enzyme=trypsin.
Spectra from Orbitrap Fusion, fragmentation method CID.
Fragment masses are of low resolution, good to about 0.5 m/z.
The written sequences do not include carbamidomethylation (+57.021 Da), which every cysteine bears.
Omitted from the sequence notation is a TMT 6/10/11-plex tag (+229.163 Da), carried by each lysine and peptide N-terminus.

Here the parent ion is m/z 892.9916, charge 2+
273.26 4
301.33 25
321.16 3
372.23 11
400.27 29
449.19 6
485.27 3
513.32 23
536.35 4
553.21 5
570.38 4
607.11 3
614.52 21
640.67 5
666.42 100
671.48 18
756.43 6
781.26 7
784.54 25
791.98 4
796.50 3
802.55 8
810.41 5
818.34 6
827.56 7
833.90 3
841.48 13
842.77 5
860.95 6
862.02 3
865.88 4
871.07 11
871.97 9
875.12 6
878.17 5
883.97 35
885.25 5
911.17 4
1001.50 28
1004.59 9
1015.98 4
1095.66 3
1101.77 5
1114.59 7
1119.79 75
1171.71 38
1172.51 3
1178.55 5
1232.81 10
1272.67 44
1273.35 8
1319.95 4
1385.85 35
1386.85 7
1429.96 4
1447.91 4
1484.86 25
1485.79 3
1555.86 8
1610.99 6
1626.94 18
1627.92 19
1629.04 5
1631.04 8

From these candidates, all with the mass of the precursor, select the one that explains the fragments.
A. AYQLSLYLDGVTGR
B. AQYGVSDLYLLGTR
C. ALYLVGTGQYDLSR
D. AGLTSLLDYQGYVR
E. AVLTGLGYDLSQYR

Answer: E
Matched b and y ions: 4 for A, 3 for B, 6 for C, 5 for D and 22 for E.

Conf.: very high, 99%
Peak assignments:
553.21 y4
666.42 y5
781.26 y6
1001.50 y8
1114.59 y9
1171.71 y10
1272.67 y11
1385.85 y12
1484.86 y13
301.33 b1
400.27 b2
513.32 b3
614.52 b4
671.48 b5
784.54 b6
841.48 b7
1004.59 b8
1119.79 b9
1232.81 b10
1319.95 b11
1447.91 b12
1610.99 b13
321.16 y2-NH3
449.19 y3-NH3
536.35 y4-NH3
1101.77 b9-H2O
1429.96 b12-H2O
273.26 a1
372.23 a2
485.27 a3
756.43 a6
883.97 precursor-H2O²⁺
1172.51 y10+i
1386.85 y12+i
1485.79 y13+i